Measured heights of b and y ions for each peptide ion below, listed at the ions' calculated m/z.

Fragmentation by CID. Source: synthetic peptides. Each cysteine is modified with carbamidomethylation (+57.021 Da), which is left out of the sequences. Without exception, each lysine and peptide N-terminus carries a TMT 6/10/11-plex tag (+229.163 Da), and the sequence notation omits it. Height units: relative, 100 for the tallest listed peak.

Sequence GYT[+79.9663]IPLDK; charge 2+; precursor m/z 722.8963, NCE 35
'287.192': 2 [b1],
'376.276': 43 [y1],
'450.255': 7 [b2],
'491.303': 4 [y2],
'604.387': 1 [y3],
'631.269': 5 [b3],
'701.440': 100 [y4],
'744.353': 7 [b4],
'814.524': 59 [y5],
'954.490': 1 [b6],
'1069.517': 16 [b7]

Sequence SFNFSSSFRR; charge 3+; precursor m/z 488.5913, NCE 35
'175.119': 24 [y1],
'239.648': 2 [y3^2],
'283.164': 7 [y4^2],
'317.202': 10 [b1],
'326.680': 12 [y5^2],
'331.220': 5 [y2],
'370.196': 12 [y6^2],
'443.730': 10 [y7^2],
'464.271': 21 [b2],
'478.288': 21 [y3],
'500.752': 3 [y8^2],
'565.320': 14 [y4],
'574.286': 12 [y9^2],
'578.314': 100 [b3],
'645.327': 62 [b9^2],
'652.353': 16 [y5],
'725.382': 29 [b4],
'739.385': 5 [y6],
'812.414': 7 [b5],
'899.446': 2 [b6],
'986.478': 2 [b7],
'1133.547': 2 [b8]

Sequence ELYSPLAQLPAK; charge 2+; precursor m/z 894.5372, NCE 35
'359.213': 20 [b1],
'376.276': 20 [y1],
'447.313': 4 [y2],
'472.297': 23 [b2],
'544.366': 100 [y3],
'635.360': 44 [b3],
'657.450': 30 [y4],
'658.892': 9 [y10^2],
'722.392': 59 [b4],
'785.508': 15 [y5],
'819.445': 4 [b5],
'856.545': 17 [y6],
'932.529': 13 [b6],
'969.629': 3 [y7],
'1003.566': 17 [b7],
'1066.682': 52 [y8],
'1131.625': 38 [b8],
'1153.714': 37 [y9],
'1244.709': 65 [b9],
'1316.778': 15 [y10],
'1412.799': 7 [b11],
'1429.862': 12 [y11]

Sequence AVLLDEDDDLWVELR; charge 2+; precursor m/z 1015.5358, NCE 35
'288.203': 6 [y2],
'301.207': 14 [b1],
'400.276': 30 [b2],
'417.246': 5 [y3],
'513.360': 35 [b3],
'516.314': 8 [y4],
'523.269': 2 [y8^2],
'626.444': 29 [b4],
'645.304': 3 [y10^2],
'702.393': 13 [y5],
'741.471': 73 [b5],
'759.360': 5 [y12^2],
'815.477': 100 [y6],
'865.436': 3 [y14^2],
'870.513': 14 [b6],
'930.504': 65 [y7],
'985.540': 54 [b7],
'1045.531': 43 [y8],
'1100.567': 44 [b8],
'1160.558': 21 [y9],
'1215.594': 78 [b9],
'1289.601': 75 [y10],
'1328.678': 27 [b10],
'1404.628': 36 [y11],
'1514.758': 16 [b11],
'1517.712': 38 [y12],
'1613.826': 8 [b12],
'1630.796': 32 [y13],
'1729.864': 22 [y14],
'1742.869': 22 [b13],
'1855.953': 6 [b14]

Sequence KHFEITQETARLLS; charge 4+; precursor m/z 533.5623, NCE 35
'330.706': 2 [y6^2],
'334.204': 2 [b4^3],
'362.747': 3 [b2^2],
'371.899': 4 [b5^3],
'395.227': 1 [y7^2],
'405.581': 12 [b6^3],
'436.281': 1 [b3^2],
'448.268': 22 [b7^3],
'459.256': 3 [y8^2],
'488.319': 5 [y4],
'491.282': 51 [b8^3],
'500.803': 17 [b4^2],
'509.780': 4 [y9^2],
'515.607': 20 [y13^3],
'524.964': 29 [b9^3],
'548.643': 1 [b10^3],
'557.345': 9 [b5^2],
'559.356': 8 [y5],
'587.428': 1 [b1],
'600.677': 4 [b11^3],
'607.869': 17 [b6^2],
'638.372': 77 [b12^3],
'660.404': 13 [y6],
'671.898': 11 [b7^2],
'676.067': 100 [b13^3],
'736.419': 7 [b8^2],
'772.907': 3 [y13^2],
'789.446': 8 [y7],
'900.512': 1 [b11^2],
'917.505': 1 [y8]

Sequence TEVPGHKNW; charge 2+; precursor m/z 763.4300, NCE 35
'331.218': 6 [b1],
'460.260': 59 [b2],
'484.269': 4 [y6^2],
'533.803': 1 [y7^2],
'559.329': 52 [b3],
'604.364': 16 [b7^2],
'656.382': 3 [b4],
'661.385': 17 [b8^2],
'676.398': 14 [y3],
'713.403': 4 [b5],
'813.457': 7 [y4],
'850.462': 6 [b6],
'870.478': 5 [y5],
'967.531': 100 [y6],
'1066.599': 17 [y7],
'1195.642': 5 [y8]

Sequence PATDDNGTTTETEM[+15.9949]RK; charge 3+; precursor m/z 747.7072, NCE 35
'614.335': 67 [b4],
'729.362': 100 [b5],
'756.880': 33 [y11^2],
'814.393': 67 [y12^2],
'1001.474': 33 [b8]

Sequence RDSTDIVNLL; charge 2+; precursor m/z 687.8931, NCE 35
'359.229': 1 [y3],
'386.271': 3 [b1],
'402.706': 23 [b5^2],
'458.297': 100 [y4],
'459.248': 9 [b6^2],
'501.298': 8 [b2],
'508.782': 10 [b7^2],
'565.804': 95 [b8^2],
'571.381': 8 [y5],
'588.330': 1 [b3],
'622.346': 70 [b9^2],
'787.456': 2 [y7],
'804.405': 17 [b5],
'917.489': 6 [b6],
'989.515': 1 [y9],
'1016.557': 11 [b7],
'1130.600': 6 [b8]